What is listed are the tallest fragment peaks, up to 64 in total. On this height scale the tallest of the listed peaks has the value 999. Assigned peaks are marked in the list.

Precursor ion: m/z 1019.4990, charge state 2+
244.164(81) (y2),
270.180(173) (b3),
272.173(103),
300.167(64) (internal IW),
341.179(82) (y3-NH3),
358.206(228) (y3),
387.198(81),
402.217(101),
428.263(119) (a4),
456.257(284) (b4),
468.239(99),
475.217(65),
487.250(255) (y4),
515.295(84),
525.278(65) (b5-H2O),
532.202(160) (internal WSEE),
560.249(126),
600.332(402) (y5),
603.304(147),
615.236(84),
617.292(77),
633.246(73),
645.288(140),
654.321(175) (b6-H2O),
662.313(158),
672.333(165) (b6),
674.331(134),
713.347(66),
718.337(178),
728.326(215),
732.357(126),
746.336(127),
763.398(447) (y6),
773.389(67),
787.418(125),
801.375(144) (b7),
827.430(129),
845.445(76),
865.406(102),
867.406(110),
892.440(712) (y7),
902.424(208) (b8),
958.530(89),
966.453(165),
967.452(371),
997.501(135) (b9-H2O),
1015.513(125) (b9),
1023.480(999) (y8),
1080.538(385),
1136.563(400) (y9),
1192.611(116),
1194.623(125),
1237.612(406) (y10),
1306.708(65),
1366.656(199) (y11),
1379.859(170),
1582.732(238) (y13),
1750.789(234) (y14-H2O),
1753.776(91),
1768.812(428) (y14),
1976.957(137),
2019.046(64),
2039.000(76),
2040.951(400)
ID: GVIWSEETLMEYLENPK
Estimated confidence: 99%
PTMs: none
Chemical formula: C92H140N20O30S
Precursor error: +3.4 ppm
Matched intensity: 58%
Backbone bonds with an ion: 12 of 16
Organism: Mus musculus
Residues whose order the peaks leave open: G1-I3, S5-E6, P16-K17

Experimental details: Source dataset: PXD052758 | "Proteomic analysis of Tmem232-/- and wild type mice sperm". The sample was sourced from Mus musculus. Cleavage enzyme: trypsin. Note that the instrument was timsTOF Pro. The software merged each recognised isotope cluster into one peak at charge 1.